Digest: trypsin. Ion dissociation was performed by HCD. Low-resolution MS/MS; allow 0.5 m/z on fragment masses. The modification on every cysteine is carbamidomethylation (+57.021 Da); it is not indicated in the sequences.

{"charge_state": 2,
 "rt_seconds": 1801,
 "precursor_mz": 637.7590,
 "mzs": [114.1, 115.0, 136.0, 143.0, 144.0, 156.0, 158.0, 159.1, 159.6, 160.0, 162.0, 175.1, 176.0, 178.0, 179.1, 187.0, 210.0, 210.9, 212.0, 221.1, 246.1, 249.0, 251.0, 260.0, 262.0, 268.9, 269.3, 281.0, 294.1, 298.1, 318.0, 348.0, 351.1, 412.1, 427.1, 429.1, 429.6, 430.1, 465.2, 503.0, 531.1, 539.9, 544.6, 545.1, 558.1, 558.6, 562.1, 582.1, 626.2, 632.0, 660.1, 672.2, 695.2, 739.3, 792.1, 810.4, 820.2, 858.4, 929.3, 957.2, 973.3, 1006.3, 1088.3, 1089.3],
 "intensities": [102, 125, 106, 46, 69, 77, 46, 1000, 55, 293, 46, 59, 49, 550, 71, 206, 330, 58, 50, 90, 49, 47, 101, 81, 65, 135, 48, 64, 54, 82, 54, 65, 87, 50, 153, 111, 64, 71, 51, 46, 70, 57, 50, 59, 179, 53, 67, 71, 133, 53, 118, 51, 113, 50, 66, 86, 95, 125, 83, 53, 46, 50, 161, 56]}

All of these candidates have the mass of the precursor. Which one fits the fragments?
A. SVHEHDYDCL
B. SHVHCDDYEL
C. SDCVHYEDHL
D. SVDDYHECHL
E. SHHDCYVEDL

Candidate D. Looking at matched b and y ions, we get 4 for A, 0 for B, 2 for C, 12 for D and 0 for E.

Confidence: very high, 99%
Peak identities:
ion	m/z
y1-H2O	114.1
y1-NH3	115.0
imm Y	136.0
a2	159.1
b2	187.0
y2-H2O	251.0
y2	268.9
y3	429.1
y6++	429.6
y4	558.1
b5-H2O	562.1
y5	695.2
y6	858.4
y7	973.3
b8	1006.3
y8	1088.3
y8 isotope	1089.3